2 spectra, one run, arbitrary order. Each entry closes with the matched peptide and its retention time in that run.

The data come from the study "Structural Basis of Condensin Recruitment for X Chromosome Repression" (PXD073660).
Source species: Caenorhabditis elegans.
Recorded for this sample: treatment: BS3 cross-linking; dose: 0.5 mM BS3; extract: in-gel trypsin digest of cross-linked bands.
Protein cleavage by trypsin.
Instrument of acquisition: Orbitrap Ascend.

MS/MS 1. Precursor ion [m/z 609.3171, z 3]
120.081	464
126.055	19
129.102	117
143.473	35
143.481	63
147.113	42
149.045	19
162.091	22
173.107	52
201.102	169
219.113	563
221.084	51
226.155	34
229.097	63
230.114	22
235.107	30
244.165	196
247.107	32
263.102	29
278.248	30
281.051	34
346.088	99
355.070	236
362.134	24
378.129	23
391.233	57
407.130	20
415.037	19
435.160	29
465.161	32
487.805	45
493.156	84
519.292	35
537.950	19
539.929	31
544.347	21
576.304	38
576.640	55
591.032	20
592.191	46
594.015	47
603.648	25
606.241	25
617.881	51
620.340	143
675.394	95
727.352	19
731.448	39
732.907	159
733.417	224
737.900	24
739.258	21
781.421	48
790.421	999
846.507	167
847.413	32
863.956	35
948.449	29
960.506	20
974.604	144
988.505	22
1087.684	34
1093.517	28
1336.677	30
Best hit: (+42.01)-GFDDDFIKLLTQFPK
Certainty: 85%
Labelled peaks:
120.08,imm(F)
129.10,y1-H2O
147.11,y1
219.11,a2
226.16,y2-H2O
229.10,b2-H2O
230.11,int. TQ
235.11,int. FD-CO
244.17,y2
247.11,b2
263.10,int. FD
346.09,int. DDD
362.13,b3
378.13,int. FDD
391.23,y3
487.81,y8²⁺
493.16,int. FDDD
519.29,y4
544.35,y9²⁺
576.30,y14³⁺
576.64,y14³⁺ M+1
592.19,b5
617.88,y10²⁺
620.34,y5
675.39,y11²⁺
732.91,y12²⁺
733.42,y6
739.26,b6
781.42,y13-H2O²⁺
790.42,y13²⁺
846.51,y7
863.96,y14²⁺
974.60,y8
1087.68,y9
1093.52,b9
Elution time: 66.8 minutes

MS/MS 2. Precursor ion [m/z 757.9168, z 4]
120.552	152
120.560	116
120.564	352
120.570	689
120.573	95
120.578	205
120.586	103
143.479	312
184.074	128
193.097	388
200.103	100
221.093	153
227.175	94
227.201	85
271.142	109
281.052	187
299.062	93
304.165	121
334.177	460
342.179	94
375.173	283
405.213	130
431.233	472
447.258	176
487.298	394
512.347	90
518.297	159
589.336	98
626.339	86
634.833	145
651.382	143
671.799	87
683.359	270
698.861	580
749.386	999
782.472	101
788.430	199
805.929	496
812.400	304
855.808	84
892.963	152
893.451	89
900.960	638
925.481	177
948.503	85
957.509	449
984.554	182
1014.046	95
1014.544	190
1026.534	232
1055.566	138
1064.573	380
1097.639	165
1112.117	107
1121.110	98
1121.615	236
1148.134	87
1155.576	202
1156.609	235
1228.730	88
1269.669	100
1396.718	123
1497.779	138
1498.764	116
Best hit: GYILAAQALTLLW(+3.99)LTGALETLEGHSNLR
Certainty: 90%
Labelled peaks:
193.10,a2
200.10,int. AQ
221.09,b2
227.18,int. IL
271.14,int. AAQ
304.17,int. LW(+3.99)
334.18,b3
342.18,y6²⁺
405.21,int. W(+3.99)LT
447.26,b4
518.30,b5
589.34,b6
626.34,y5
634.83,y11²⁺
683.36,y6
698.86,y13²⁺
749.39,y14²⁺
788.43,b8
805.93,y15²⁺
812.40,y7
900.96,y16²⁺
925.48,y8
948.50,y17-H2O²⁺
957.51,y17²⁺
984.55,b10-H2O
1014.05,y18²⁺
1014.54,y18²⁺ M+1
1026.53,y9
1055.57,y19-H2O²⁺
1064.57,y19²⁺
1097.64,b11-H2O
1112.12,y20-H2O²⁺
1121.11,y20²⁺
1121.62,y20²⁺ M+1
1155.58,y10
1228.73,b12
1396.72,y13
1497.78,y14
Elution time: 70.0 minutes